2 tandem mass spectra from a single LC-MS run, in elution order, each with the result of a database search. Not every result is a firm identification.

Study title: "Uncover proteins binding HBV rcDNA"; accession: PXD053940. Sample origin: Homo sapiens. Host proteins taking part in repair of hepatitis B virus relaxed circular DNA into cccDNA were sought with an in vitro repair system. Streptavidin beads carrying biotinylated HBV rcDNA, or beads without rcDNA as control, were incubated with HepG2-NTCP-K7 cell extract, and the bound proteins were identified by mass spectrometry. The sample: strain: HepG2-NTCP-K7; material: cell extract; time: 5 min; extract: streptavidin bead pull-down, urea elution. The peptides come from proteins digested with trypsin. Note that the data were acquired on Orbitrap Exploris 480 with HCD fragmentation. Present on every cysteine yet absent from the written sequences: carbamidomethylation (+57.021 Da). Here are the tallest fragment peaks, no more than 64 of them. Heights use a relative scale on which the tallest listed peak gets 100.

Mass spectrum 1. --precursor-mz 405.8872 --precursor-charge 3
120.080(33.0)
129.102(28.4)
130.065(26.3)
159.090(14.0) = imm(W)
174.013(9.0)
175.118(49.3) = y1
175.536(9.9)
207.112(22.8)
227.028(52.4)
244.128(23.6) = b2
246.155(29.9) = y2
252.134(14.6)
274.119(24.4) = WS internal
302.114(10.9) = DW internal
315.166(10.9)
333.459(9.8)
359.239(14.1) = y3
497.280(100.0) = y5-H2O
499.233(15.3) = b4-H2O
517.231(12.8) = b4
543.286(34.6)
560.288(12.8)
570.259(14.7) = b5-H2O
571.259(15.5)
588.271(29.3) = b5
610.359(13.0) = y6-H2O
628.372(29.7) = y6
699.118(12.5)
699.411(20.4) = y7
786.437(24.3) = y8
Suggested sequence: KDWSALS[Dehydrated]SLAR (45%) / KDWSALSS[Dehydrated]LAR (45%)
Positional isomers that this scan does not fully resolve.

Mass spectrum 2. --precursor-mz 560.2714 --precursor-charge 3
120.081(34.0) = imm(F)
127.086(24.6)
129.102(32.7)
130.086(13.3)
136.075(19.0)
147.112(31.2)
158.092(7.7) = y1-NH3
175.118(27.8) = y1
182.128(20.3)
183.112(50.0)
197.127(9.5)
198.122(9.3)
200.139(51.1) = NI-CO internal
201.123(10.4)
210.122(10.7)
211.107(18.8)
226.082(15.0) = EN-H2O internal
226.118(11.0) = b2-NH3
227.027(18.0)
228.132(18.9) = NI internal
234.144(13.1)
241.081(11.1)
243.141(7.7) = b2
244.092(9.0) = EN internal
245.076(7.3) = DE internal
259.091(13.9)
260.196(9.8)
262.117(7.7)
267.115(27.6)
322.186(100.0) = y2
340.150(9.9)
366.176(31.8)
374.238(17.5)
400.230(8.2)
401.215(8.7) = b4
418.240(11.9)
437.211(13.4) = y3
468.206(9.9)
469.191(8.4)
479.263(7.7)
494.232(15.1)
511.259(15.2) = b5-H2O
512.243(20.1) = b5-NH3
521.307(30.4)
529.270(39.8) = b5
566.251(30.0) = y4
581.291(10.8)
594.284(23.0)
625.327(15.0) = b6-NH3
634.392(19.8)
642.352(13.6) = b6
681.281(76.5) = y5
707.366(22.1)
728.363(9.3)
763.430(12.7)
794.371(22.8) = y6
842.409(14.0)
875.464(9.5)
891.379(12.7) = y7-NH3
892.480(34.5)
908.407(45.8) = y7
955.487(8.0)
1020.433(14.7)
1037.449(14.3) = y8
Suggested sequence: [Carbamyl]-KAGTQIENIDEDFR (85%)
PTMs: carbamylation on the N-terminus; Molecular formula: C70H111N21O27; Precursor error: -2.1 ppm